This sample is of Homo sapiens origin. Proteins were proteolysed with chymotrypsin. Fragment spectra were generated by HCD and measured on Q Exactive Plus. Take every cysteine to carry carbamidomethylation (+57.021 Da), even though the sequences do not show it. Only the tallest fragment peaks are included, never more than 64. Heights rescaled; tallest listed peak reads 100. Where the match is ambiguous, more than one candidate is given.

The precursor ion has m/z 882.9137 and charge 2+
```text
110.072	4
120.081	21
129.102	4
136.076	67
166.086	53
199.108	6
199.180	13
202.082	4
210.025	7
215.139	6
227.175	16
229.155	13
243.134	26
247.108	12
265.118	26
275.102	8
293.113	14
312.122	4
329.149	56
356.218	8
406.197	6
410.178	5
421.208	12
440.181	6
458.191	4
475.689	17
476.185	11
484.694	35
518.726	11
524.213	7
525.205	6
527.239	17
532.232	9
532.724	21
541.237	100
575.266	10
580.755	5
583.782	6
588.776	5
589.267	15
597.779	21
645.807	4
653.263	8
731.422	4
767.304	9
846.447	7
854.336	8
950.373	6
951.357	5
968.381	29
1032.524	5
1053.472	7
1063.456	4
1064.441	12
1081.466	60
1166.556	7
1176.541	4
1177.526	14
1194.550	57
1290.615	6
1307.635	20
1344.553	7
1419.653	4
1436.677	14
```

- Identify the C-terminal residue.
  F = phenylalanine.

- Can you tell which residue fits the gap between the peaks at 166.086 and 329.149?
  Subtraction gives 163.063, which matches the residue mass of tyrosine (Y) (163.063).

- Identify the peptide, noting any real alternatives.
  NSAHDQNSNLLIEYF
Confidence in the match: firm
Close rivals: -

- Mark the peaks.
  m/z 110.072: immonium H
m/z 120.081: immonium F
m/z 136.076: immonium Y
m/z 166.086: y1
m/z 199.180: int. LL-CO
m/z 202.082: b2
m/z 215.139: int. IE-CO
m/z 227.175: int. LL
m/z 243.134: int. IE
m/z 265.118: int. EY-CO
m/z 275.102: int. EY-H2O
m/z 293.113: int. EY
m/z 329.149: y2
m/z 356.218: int. LIE
m/z 406.197: int. IEY
m/z 410.178: b4
m/z 440.181: y3-H2O
m/z 458.191: y3
m/z 475.689: b9-H2O^2
m/z 476.185: b9-NH3^2
m/z 484.694: b9^2
m/z 525.205: b5
m/z 532.232: b10-H2O^2
m/z 532.724: b10-NH3^2
m/z 541.237: b10^2
m/z 588.776: b11-H2O^2
m/z 589.267: b11-NH3^2
m/z 597.779: b11^2
m/z 645.807: b12-NH3^2
m/z 653.263: b6
m/z 767.304: b7
m/z 854.336: b8
m/z 950.373: b9-H2O
m/z 951.357: b9-NH3
m/z 968.381: b9
m/z 1053.472: a10
m/z 1063.456: b10-H2O
m/z 1064.441: b10-NH3
m/z 1081.466: b10
m/z 1166.556: a11
m/z 1176.541: b11-H2O
m/z 1177.526: b11-NH3
m/z 1194.550: b11
m/z 1290.615: b12-NH3
m/z 1307.635: b12
m/z 1419.653: b13-NH3
m/z 1436.677: b13

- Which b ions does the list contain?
  b2, b4, b5, b6, b7, b8, b9, b10, b11, b12 and b13.

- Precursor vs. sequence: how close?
  The mass error is +0.8 ppm, as the calculated m/z is 882.9130.

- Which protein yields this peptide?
  Protein-glutamine gamma-glutamyltransferase 2 (TGM2, P21980), residues 302 to 316.

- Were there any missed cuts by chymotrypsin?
  3 altogether: after L10, L11 and Y14.